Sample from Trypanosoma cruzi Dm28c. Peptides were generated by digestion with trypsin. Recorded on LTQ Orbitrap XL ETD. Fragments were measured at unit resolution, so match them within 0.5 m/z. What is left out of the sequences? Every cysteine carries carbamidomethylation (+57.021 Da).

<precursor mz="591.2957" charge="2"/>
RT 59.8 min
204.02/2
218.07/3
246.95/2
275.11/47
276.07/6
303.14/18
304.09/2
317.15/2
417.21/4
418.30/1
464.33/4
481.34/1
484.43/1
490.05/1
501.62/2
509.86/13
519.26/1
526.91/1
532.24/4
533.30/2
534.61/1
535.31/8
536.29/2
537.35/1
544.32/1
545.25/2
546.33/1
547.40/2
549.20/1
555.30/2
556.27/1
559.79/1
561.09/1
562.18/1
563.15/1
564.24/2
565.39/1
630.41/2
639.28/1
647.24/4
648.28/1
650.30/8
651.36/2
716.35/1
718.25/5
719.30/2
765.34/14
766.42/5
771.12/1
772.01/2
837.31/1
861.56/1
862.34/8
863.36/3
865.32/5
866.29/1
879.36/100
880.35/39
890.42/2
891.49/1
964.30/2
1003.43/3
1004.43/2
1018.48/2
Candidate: (+26)-YLNDDAFVAK (70%) or something unlisted (30%)
Observed mass: 1180.577 Da
Marked peaks: y2 at 218.07 | a2 at 275.11 | b2 at 303.14 | b3 at 417.21 | b3 13C at 418.30 | y4 at 464.33 | b4 at 532.24 | b4 13C at 533.30 | y5 at 535.31 | y5 13C at 536.29 | b5 at 647.24 | b5 13C at 648.28 | y6 at 650.30 | y6 13C at 651.36 | b6 at 718.25 | b6 13C at 719.30 | y7 at 765.34 | y7 13C at 766.42 | y8-NH3 at 862.34 | y8-NH3 13C at 863.36 | b7 at 865.32 | b7 13C at 866.29 | y8 at 879.36 | y8 13C at 880.35 | b8 at 964.30